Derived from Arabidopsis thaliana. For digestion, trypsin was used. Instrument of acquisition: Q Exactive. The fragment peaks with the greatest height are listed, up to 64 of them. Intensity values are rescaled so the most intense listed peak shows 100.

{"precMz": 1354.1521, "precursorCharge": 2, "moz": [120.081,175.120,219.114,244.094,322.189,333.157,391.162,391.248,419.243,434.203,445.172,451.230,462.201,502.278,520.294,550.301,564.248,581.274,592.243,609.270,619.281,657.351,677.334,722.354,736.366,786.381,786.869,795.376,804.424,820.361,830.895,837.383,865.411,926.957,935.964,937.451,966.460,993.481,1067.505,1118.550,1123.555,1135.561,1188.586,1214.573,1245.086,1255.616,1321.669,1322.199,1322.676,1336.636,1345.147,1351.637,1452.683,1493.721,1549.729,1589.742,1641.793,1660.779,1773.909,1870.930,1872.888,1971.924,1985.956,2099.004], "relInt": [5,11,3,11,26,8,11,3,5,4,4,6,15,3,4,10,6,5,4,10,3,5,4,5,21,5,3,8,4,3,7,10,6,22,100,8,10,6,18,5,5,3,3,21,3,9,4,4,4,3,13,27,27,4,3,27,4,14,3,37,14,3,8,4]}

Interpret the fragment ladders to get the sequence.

The precursor sits at m/z 1354.1521 with charge 2+, so the neutral mass is 2706.290 Da.

From a start of water plus a proton (19.018), the y ions read from the C-terminal end:
y1 175.120: +156.102 = R
y2 322.189: +147.069 = F
y3 451.230: +129.041 = E
y4 550.301: +99.071 = V
y 736.366: +186.065 = possibly W, or A + D, or E + G
y 865.411: +129.045 = E
y 966.460: +101.049 = T
y 1067.505: +101.045 = T
y 1214.573: +147.068 = F
y 1351.637: +137.064 = H
y 1452.683: +101.046 = T
y 1589.742: +137.059 = H
y 1660.779: +71.037 = A
y 1870.930: +210.151 = possibly L/I + P
y 1985.956: +115.026 = D
Subtracting the last y ion from MH+: 721.34 = a gap, left open

From a start of one proton (1.007), the b ions read from the N-terminal end:
b2 219.114: +218.107 = possibly A + F
b3 333.157: +114.043 = N
b4 462.201: +129.044 = E
b5 609.270: +147.069 = F
b6 722.354: +113.084 = L/I
b7 837.383: +115.029 = D
b 1118.550: +281.167 = a gap, left open
b 1255.616: +137.066 = H
b 1493.721: +238.105 = possibly H + T
b 1971.924: +478.203 = a gap, left open

What the steps support is (218.107 Da)NEFLD(210.151 Da)AHTHFTTE(186.065 Da)VEFR; they leave the rest open. L = Leu or Ile.

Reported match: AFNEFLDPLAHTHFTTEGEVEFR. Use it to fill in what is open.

AF weighs 218.106, for the gap of 218.107.
PL weighs 210.137, for the gap of 210.151.
GE weighs 186.064, for the gap of 186.065.
The peptide's calculated mass is 2706.271 Da.

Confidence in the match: confident
Annotated peaks: imm(F) at 120.081; y1 at 175.120; b2 at 219.114; NE internal at 244.094; y2 at 322.189; b3 at 333.157; FNE internal at 391.162; PLAH internal at 419.243; y3-NH3 at 434.203; b4-NH3 at 445.172; y3 at 451.230; b4 at 462.201; PLAHT internal at 520.294; y4 at 550.301; a5 at 581.274; b5-NH3 at 592.243; b5 at 609.270; PLAHTH internal at 657.351; b6 at 722.354; y6 at 736.366; y13-NH3(2+) at 786.869; y13(2+) at 795.376; b7-NH3 at 820.361; y14(2+) at 830.895; b7 at 837.383; y7 at 865.411; y16-H2O(2+) at 926.957; y16(2+) at 935.964; y8 at 966.460; y17(2+) at 993.481; y9 at 1067.505; b10 at 1118.550; y19(2+) at 1123.555; y10 at 1214.573; y21(2+) at 1245.086; b11 at 1255.616; parent-H2O(2+) at 1345.147; y11 at 1351.637; y12 at 1452.683; b13 at 1493.721; y13 at 1589.742; y14 at 1660.779; y16 at 1870.930; b17 at 1971.924; y17 at 1985.956